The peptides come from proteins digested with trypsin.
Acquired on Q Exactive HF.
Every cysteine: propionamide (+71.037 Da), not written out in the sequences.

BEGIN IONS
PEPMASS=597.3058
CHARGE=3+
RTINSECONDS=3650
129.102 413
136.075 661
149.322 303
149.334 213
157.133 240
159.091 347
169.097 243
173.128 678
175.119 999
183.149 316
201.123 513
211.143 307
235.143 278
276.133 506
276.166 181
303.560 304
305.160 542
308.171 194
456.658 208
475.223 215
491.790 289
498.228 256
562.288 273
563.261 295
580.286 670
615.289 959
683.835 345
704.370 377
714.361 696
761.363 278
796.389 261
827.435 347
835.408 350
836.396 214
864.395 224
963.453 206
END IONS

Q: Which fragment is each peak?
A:
y1: 175.119
y4: 615.289
y5: 714.361
y6: 827.435
b3: 308.171
b7: 704.370
b8: 835.408
b9: 963.453
Imm-Y: 136.075

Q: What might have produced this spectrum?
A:
1. LGHEPGLMQLVNYYR, 99%

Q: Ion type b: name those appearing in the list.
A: b3, b7, b8 and b9.

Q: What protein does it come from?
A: Tubulin--tyrosine ligase (TTL, P38584), residues 52 to 66.

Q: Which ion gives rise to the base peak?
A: At m/z 175.119 the ion is y1, which denotes the last residue (R), charge 1+.